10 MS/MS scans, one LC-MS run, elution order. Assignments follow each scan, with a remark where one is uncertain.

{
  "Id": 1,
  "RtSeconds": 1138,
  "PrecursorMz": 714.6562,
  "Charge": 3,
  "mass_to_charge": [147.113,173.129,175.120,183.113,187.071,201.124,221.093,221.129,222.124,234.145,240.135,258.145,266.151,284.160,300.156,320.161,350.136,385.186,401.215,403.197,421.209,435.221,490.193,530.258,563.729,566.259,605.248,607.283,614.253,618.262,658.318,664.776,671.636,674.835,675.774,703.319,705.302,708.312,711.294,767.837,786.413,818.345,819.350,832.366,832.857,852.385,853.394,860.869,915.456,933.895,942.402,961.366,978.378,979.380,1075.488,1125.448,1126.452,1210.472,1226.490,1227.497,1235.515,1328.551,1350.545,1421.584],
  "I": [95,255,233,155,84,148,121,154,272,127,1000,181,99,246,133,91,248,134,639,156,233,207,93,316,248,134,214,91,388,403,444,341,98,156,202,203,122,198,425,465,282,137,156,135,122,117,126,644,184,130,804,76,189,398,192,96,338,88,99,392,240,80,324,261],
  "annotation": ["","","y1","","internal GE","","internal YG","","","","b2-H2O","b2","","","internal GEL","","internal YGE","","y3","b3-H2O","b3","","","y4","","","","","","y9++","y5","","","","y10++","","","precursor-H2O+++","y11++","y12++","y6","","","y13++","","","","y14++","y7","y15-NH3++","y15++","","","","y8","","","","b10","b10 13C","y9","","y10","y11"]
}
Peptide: EKYGELADC(+57.02)C(+57.02)EKQEPER as its M+1 isotope 90%
Elemental formula: C87H137N25O34S2
Cleavages seen: 14 of 16

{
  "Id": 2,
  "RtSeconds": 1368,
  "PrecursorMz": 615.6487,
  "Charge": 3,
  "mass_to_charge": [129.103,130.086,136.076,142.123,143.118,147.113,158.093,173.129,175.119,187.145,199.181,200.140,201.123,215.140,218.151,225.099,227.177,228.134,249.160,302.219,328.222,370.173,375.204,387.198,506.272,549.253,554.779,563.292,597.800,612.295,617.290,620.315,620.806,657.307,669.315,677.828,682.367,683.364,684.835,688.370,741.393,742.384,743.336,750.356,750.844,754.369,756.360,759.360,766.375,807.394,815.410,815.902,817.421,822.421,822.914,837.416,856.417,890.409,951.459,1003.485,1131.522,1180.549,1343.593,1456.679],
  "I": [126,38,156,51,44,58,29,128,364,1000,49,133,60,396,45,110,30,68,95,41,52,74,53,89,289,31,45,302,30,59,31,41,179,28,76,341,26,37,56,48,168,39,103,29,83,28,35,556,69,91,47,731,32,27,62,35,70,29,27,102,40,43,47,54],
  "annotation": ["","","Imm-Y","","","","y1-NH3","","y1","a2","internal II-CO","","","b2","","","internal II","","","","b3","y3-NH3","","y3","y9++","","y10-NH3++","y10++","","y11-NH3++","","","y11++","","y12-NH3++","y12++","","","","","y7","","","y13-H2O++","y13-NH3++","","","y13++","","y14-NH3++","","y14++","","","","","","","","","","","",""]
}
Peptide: TIIYNN(+0.98)NNRPSGIPDR 70% / TIIYN(+0.98)NNNRPSGIPDR 25%

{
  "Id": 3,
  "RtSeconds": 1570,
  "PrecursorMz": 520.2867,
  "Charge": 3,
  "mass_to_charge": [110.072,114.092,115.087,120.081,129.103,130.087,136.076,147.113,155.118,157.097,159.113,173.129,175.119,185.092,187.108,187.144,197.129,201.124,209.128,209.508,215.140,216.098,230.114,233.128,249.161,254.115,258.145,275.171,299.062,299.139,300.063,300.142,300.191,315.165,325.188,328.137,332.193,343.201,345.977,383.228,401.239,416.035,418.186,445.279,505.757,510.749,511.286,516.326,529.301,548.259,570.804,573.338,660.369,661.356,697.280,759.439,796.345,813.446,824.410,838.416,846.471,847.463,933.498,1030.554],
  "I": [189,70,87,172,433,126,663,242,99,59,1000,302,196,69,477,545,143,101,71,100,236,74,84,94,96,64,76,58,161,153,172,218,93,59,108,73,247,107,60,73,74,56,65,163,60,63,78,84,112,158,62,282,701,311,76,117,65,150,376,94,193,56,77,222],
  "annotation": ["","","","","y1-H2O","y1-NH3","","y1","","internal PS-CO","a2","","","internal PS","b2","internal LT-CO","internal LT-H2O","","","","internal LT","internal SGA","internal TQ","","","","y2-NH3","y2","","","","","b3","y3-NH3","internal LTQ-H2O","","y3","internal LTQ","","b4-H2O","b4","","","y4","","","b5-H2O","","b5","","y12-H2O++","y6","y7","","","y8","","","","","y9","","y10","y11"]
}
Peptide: SVLTQPSSVSGALGQK 99%
Elemental formula: C66H115N19O24
Cleavages seen: 13 of 15

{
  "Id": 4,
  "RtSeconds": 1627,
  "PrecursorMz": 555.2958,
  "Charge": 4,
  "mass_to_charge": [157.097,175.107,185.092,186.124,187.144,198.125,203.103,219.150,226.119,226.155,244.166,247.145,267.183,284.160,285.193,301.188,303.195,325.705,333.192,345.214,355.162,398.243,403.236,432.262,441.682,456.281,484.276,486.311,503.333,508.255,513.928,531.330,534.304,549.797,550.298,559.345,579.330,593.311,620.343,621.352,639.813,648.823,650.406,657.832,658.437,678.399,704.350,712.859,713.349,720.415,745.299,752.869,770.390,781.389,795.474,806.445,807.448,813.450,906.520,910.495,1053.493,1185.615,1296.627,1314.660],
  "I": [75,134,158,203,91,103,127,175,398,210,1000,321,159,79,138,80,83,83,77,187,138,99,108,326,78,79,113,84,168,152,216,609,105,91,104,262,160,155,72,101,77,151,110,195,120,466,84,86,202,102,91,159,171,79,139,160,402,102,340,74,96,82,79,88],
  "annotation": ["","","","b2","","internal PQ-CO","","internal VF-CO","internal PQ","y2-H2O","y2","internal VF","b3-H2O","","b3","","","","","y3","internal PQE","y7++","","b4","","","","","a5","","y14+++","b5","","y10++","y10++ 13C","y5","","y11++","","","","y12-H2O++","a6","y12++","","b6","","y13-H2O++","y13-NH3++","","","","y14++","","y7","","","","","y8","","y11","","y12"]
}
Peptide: GKVFVFPQESSTDHVTLTPK as its M+1 isotope 99%
Elemental formula: C101H157N25O31
Cleavages seen: 13 of 19

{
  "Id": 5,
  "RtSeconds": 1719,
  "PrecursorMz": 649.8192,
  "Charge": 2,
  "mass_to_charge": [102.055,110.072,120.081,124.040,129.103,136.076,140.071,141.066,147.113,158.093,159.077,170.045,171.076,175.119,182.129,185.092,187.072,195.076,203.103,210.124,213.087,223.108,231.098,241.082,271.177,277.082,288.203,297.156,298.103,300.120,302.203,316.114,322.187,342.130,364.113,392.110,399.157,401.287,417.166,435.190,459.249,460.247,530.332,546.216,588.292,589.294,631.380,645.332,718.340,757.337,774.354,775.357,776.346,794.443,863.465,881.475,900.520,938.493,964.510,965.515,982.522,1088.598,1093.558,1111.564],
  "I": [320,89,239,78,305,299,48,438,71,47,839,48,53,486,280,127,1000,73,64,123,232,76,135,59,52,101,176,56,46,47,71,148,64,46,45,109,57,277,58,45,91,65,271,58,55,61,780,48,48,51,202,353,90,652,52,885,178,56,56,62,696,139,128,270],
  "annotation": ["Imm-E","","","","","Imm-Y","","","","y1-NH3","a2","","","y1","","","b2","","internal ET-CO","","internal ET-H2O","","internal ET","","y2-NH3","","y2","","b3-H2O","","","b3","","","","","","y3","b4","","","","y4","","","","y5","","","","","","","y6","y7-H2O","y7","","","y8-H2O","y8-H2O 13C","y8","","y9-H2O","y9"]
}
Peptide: GEETSYTELLR as its M+1 isotope 99%
Elemental formula: C55H88N14O22
Cleavages seen: 9 of 10

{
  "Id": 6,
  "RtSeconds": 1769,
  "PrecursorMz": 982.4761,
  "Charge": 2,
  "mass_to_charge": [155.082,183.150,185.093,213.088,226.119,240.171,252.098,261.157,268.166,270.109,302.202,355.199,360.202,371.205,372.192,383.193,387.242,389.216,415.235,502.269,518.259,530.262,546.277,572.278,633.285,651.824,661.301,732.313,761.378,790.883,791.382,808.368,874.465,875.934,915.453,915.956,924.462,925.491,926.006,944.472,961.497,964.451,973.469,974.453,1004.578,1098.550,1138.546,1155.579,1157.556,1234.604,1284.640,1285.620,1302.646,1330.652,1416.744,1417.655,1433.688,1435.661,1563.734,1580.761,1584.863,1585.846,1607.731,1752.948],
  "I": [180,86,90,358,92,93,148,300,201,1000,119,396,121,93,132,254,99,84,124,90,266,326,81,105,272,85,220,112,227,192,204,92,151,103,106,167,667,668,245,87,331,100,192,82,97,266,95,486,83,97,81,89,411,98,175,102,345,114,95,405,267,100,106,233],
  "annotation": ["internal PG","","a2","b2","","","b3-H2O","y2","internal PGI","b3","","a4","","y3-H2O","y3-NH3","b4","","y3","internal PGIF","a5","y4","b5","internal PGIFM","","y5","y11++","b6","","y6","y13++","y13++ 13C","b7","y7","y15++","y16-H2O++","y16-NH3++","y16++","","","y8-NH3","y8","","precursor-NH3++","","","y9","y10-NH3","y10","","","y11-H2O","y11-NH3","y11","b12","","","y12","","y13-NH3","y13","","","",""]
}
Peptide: DPGIFMFGHSLKDEQNK as its M+1 isotope 99%
Elemental formula: C87H131N23O27S
Cleavages seen: 15 of 16

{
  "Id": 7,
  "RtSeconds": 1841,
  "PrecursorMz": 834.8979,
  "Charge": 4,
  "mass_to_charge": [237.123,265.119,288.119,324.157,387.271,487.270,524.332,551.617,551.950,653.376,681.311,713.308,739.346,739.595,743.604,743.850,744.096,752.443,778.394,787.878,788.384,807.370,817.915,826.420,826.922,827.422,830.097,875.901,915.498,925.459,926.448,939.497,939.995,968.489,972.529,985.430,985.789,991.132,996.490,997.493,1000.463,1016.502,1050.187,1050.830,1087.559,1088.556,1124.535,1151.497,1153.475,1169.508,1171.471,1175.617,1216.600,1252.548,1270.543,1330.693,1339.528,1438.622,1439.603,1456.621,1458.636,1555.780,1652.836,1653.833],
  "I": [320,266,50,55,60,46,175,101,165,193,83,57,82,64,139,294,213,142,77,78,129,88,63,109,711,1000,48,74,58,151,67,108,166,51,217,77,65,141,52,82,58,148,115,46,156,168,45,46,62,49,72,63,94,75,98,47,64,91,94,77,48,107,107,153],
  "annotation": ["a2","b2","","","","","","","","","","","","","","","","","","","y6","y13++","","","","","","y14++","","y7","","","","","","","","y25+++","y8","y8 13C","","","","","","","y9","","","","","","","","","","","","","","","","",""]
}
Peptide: TYVPPSTSQDLFTFHTDLC(+57.02)QAHNEELQR as its M+2 isotope 90%
Elemental formula: C145H216N40O49S
Cleavages seen: 8 of 27

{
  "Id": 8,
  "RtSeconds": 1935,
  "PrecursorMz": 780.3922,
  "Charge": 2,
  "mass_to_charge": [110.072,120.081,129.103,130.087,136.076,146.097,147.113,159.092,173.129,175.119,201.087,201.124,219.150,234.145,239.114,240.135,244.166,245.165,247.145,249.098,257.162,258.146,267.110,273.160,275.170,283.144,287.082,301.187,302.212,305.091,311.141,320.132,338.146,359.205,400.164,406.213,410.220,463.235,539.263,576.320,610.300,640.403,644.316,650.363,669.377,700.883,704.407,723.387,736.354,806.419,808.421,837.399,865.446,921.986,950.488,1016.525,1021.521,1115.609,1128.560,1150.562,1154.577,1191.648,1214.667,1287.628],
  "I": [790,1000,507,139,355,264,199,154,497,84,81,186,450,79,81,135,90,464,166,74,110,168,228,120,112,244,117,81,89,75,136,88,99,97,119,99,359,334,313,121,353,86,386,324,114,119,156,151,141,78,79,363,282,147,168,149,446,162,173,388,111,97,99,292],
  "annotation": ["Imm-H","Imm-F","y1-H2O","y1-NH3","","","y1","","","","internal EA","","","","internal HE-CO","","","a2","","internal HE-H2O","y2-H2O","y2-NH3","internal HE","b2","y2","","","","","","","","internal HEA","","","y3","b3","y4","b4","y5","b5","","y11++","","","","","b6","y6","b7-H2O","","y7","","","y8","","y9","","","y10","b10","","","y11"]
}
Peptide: (+26.02)-VFHEAITC(+57.02)IGMQK 90%
Cleavages seen: 11 of 12

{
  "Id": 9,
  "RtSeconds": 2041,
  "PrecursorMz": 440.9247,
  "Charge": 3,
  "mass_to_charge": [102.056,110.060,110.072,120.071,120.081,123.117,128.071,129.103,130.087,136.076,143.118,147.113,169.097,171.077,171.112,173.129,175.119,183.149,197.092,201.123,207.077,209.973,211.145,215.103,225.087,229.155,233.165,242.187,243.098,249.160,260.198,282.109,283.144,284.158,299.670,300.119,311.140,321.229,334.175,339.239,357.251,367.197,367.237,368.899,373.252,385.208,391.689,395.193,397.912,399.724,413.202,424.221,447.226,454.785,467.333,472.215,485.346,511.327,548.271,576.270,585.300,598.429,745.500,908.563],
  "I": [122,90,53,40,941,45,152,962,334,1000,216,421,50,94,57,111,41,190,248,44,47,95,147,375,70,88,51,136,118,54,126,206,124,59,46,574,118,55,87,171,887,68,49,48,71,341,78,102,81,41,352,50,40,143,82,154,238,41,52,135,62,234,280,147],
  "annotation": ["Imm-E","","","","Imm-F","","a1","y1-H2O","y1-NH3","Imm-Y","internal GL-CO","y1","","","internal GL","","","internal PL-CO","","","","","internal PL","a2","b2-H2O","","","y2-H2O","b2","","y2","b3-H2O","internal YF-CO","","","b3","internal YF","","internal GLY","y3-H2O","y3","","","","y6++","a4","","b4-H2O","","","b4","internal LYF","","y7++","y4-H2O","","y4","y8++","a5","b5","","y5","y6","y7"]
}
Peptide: (+26.02)-ESGLYFLKPLK 90%
Cleavages seen: 9 of 10

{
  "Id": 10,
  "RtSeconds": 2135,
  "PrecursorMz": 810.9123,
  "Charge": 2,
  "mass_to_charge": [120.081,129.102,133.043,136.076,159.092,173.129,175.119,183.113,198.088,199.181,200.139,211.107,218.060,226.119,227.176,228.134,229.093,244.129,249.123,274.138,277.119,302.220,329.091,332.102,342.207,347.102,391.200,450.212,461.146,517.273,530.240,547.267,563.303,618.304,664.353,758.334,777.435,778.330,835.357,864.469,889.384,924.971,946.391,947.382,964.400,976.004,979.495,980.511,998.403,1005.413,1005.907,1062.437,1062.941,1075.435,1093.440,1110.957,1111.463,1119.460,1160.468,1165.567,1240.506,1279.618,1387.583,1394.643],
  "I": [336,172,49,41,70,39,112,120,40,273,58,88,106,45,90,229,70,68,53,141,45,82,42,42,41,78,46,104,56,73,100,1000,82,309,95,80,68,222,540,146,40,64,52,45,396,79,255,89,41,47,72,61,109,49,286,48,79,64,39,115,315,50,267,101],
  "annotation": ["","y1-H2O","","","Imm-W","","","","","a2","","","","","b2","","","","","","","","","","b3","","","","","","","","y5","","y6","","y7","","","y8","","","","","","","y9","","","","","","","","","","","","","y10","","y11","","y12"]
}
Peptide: LLDNWDSLTS(+27.99)TVTK 45% / LLDNWDSLTSTVT(+27.99)K 25% / LLDNWDSLTST(+27.99)VTK 20%

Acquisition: The material is from Ursus arctos arctos. Sample details: material: blood plasma (EDTA); extract: 50K MWCO filter permeate. Proteins were cut into peptides with trypsin. Acquired on Q Exactive HF with HCD.